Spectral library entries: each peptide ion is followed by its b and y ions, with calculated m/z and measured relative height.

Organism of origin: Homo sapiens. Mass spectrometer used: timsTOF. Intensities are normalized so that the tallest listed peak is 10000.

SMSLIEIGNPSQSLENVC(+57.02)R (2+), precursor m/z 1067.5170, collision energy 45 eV
peak 419.196 I=6289 (b4)
peak 434.218 I=5229 (y3)
peak 532.280 I=10000 (b5)
peak 661.323 I=3333 (b6)
peak 774.407 I=4243 (b7)
peak 877.420 I=1970 (y7)
peak 945.471 I=3635 (b9)
peak 1189.563 I=7119 (y10)
peak 1303.606 I=4243 (y11)
peak 1360.627 I=5908 (y12)
peak 1602.754 I=3484 (y14)

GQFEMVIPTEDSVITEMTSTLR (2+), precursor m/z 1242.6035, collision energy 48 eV
peak 288.203 I=3647 (y2)
peak 577.330 I=1989 (y5)
peak 593.239 I=3481 (b5)
peak 692.307 I=5303 (b6)
peak 805.391 I=10000 (b7)
peak 837.413 I=3040 (y7)
peak 1051.545 I=2321 (y9)
peak 1132.534 I=6079 (b10)
peak 1679.816 I=3093 (y15)

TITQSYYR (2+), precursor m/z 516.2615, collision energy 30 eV
peak 215.139 I=2703 (b2)
peak 316.187 I=1719 (b3)
peak 338.182 I=2104 (y2)
peak 444.245 I=1332 (b4)
peak 501.246 I=3108 (y3)
peak 531.277 I=1409 (b5)
peak 588.278 I=3108 (y4)
peak 694.341 I=1100 (b6)
peak 716.336 I=1815 (y5)
peak 817.384 I=10000 (y6)
peak 930.468 I=908 (y7)

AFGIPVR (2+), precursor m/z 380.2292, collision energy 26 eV
peak 219.113 I=6904 (b2)
peak 276.134 I=4106 (b3)
peak 371.240 I=9883 (y3)
peak 484.324 I=4167 (y4)
peak 541.346 I=10000 (y5)
peak 688.414 I=3333 (y6)

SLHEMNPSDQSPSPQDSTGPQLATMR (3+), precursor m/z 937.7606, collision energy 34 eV
peak 407.207 I=5591 (y3)
peak 478.244 I=8066 (y4)
peak 570.243 I=4302 (b10^2+)
peak 591.328 I=3440 (y5)
peak 598.265 I=10000 (b5)
peak 662.285 I=3926 (b12^2+)
peak 701.343 I=4194 (y13^2+)
peak 712.308 I=1344 (b6)
peak 793.386 I=4141 (y15^2+)
peak 816.440 I=3818 (y7)
peak 873.461 I=2634 (y8)
peak 875.870 I=4731 (b16^2+)
peak 896.393 I=2581 (b8)
peak 900.931 I=4731 (y17^2+)
peak 1011.420 I=3872 (b9)
peak 1050.487 I=7529 (y20^2+)
peak 1061.541 I=5000 (y10)
peak 1226.511 I=4839 (b11)
peak 1410.595 I=2581 (b13)
peak 1488.711 I=2366 (y14)

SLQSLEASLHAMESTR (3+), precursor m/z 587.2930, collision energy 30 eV
peak 329.182 I=3699 (b3)
peak 492.241 I=8037 (y4)
peak 516.251 I=2969 (y9^2+)
peak 551.769 I=3425 (y10^2+)
peak 616.290 I=8037 (y11^2+)
peak 623.282 I=2969 (y5)
peak 694.319 I=3516 (y6)
peak 716.348 I=10000 (y13^2+)
peak 780.378 I=6025 (y14^2+)
peak 816.410 I=2603 (b8)
peak 831.378 I=4385 (y7)
peak 836.920 I=4202 (y15^2+)
peak 944.462 I=1050 (y8)
peak 1031.494 I=1598 (y9)
peak 1102.531 I=1689 (y10)
peak 1231.574 I=2556 (y11)
peak 1344.658 I=2374 (y12)

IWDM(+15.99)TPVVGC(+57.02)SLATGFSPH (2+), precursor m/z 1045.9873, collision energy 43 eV
peak 340.162 I=7832 (y3)
peak 487.230 I=2917 (y4)
peak 544.251 I=5166 (y5)
peak 562.233 I=5000 (b4)
peak 645.299 I=10000 (y6)
peak 663.281 I=9082 (b5)
peak 716.336 I=8169 (y7)
peak 829.420 I=5166 (y8)
peak 859.402 I=4834 (b7)
peak 958.470 I=6416 (b8)
peak 1015.492 I=5669 (b9)
peak 1133.504 I=2666 (y11)
peak 1232.573 I=3250 (y12)
peak 1375.638 I=4834 (b12)

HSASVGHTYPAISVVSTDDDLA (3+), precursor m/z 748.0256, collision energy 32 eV
peak 296.135 I=3689 (b3)
peak 318.166 I=3311 (y3)
peak 383.167 I=862 (b4)
peak 389.186 I=3586 (b8^2+)
peak 433.193 I=1345 (y4)
peak 470.717 I=3447 (b9^2+)
peak 548.220 I=3965 (y5)
peak 554.762 I=3965 (b11^2+)
peak 611.304 I=10000 (b12^2+)
peak 649.268 I=3586 (y6)
peak 654.820 I=7446 (b13^2+)
peak 676.316 I=2517 (b7)
peak 704.354 I=4036 (b14^2+)
peak 736.300 I=2725 (y7)
peak 753.889 I=4863 (b15^2+)
peak 777.364 I=2275 (b8)
peak 797.405 I=3518 (b16^2+)
peak 835.368 I=2103 (y8)
peak 847.928 I=3379 (b17^2+)
peak 930.455 I=3276 (y18^2+)
peak 934.436 I=2173 (y9)
peak 940.427 I=3655 (b9)
peak 962.955 I=2000 (b19^2+)
peak 1020.469 I=5483 (b20^2+)
peak 1021.468 I=2966 (y10)
peak 1108.517 I=3760 (b11)
peak 1205.590 I=1862 (y12)
peak 1221.601 I=1586 (b12)

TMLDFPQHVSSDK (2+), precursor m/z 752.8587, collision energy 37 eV
peak 233.095 I=5210 (b2)
peak 346.180 I=3696 (b3)
peak 436.204 I=6387 (y4)
peak 461.206 I=7227 (b4)
peak 535.272 I=8906 (y5)
peak 608.275 I=2942 (b5)
peak 672.331 I=10000 (y6)
peak 705.328 I=3110 (b6)
peak 800.390 I=3530 (y7)
peak 897.442 I=6470 (y8)
peak 970.445 I=2017 (b8)
peak 1044.511 I=3362 (y9)
peak 1069.514 I=5464 (b9)
peak 1159.538 I=7729 (y10)
peak 1272.622 I=4707 (y11)
peak 1358.604 I=3193 (b12)

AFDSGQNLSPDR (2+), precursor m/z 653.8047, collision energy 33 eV
peak 334.140 I=10000 (b3)
peak 387.199 I=6802 (y3)
peak 474.231 I=9136 (y4)
peak 478.193 I=2639 (b5)
peak 587.315 I=6650 (y5)
peak 606.252 I=1929 (b6)
peak 701.358 I=4314 (y6)
peak 829.416 I=1980 (y7)
peak 833.379 I=2893 (b8)
peak 886.438 I=3250 (y8)
peak 920.411 I=4568 (b9)
peak 973.470 I=1980 (y9)
peak 1017.464 I=2437 (b10)
peak 1088.497 I=9541 (y10)

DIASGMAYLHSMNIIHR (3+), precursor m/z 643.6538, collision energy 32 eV
peak 387.187 I=8398 (b4)
peak 425.262 I=5200 (y3)
peak 642.338 I=5361 (y10^2+)
peak 677.856 I=9038 (y11^2+)
peak 771.887 I=10000 (y13^2+)
peak 783.429 I=4160 (y6)
peak 815.403 I=5361 (y14^2+)
peak 850.922 I=6401 (y15^2+)
peak 870.461 I=2400 (y7)
peak 1007.520 I=4641 (y8)
peak 1059.493 I=3120 (b10)
peak 1354.705 I=2881 (y11)

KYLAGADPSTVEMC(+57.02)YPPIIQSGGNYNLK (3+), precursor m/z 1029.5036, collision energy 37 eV
peak 260.197 I=6572 (y2)
peak 490.743 I=7144 (y9^2+)
peak 537.303 I=3643 (y4)
peak 547.285 I=7642 (y10^2+)
peak 616.812 I=6284 (b12^2+)
peak 651.346 I=3857 (y5)
peak 682.332 I=6069 (b13^2+)
peak 700.880 I=5215 (y13^2+)
peak 708.367 I=3857 (y6)
peak 719.372 I=3142 (b7)
peak 765.389 I=3428 (y7)
peak 782.412 I=6431 (y14^2+)
peak 843.879 I=4785 (b15^2+)
peak 852.421 I=3999 (y8)
peak 862.427 I=6855 (y15^2+)
peak 892.405 I=3428 (b16^2+)
peak 927.948 I=10000 (y16^2+)
peak 980.480 I=2571 (y9)
peak 997.474 I=5215 (b18^2+)
peak 1054.016 I=6001 (b19^2+)
peak 1093.564 I=2715 (y10)
peak 1118.045 I=1643 (b20^2+)
peak 1161.561 I=8643 (b21^2+)
peak 1190.072 I=2786 (b22^2+)
peak 1232.616 I=4714 (b12)
peak 1303.700 I=2000 (y12)
peak 1363.656 I=3215 (b13)
peak 1400.753 I=2786 (y13)
peak 1470.699 I=6069 (b27^2+)
peak 1523.687 I=5928 (b14)
peak 1686.750 I=3572 (b15)

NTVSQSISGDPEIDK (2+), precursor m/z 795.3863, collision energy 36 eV
peak 216.098 I=3962 (b2)
peak 262.140 I=3430 (y2)
peak 315.166 I=4106 (b3)
peak 375.224 I=3914 (y3)
peak 402.198 I=1884 (b4)
peak 504.266 I=3044 (y4)
peak 530.257 I=3767 (b5)
peak 601.319 I=7876 (y5)
peak 617.289 I=3525 (b6)
peak 716.346 I=3767 (y6)
peak 730.373 I=6040 (b7)
peak 773.368 I=7007 (y7)
peak 817.405 I=2849 (b8)
peak 860.400 I=10000 (y8)
peak 874.427 I=3479 (b9)
peak 973.484 I=4155 (y9)
peak 989.453 I=5410 (b10)
peak 1060.516 I=3525 (y10)
peak 1188.574 I=2367 (y11)
peak 1215.549 I=1594 (b12)
peak 1275.606 I=3091 (y12)
peak 1328.633 I=2222 (b13)
peak 1374.675 I=2656 (y13)
peak 1443.660 I=2561 (b14)